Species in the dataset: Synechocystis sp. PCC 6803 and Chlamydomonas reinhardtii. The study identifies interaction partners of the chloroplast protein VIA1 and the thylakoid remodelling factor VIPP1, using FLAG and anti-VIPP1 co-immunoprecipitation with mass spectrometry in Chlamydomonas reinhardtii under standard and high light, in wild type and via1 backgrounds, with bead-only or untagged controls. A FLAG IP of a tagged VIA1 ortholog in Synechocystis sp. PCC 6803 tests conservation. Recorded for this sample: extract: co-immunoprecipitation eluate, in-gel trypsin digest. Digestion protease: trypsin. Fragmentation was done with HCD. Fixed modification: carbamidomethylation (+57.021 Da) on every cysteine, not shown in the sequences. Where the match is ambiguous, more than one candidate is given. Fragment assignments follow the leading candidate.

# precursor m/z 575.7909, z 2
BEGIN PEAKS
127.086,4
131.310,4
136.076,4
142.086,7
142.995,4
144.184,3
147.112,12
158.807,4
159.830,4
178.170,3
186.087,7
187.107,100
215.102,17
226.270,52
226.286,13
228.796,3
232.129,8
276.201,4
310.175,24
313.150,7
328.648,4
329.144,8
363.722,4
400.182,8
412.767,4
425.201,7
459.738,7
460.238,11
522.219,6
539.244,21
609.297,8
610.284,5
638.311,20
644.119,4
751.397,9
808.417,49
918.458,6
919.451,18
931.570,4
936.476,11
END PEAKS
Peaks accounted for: 147.112 [y1 +K] | 310.175 [y2 +Y] | 425.201 [y3 +D] | 539.244 [y4 +N] | 638.311 [y5 +V] | 751.397 [y6 +L] | 808.417 [y7 +G] | 936.476 [y8 +Q] | 215.102 [b2 +DV] | 400.182 [b4 +QG] | 522.219 [y4-17] | 918.458 [y8-18] | 919.451 [y8-17] | 459.738 [y8-18^2] | 187.107 [a2] | 186.087 [int. QG] | 329.144 [int. VND] | 136.076 [imm(Y)]
ID: DVQGLVNDYK
Confidence: 0.99
Mods: none; Chemical formula: C50H79N13O18; Share of listed intensity explained: 67%; Bond coverage: 8 of 9; Observed mass: 1149.567 Da; Stretches of unproven order: D1-V2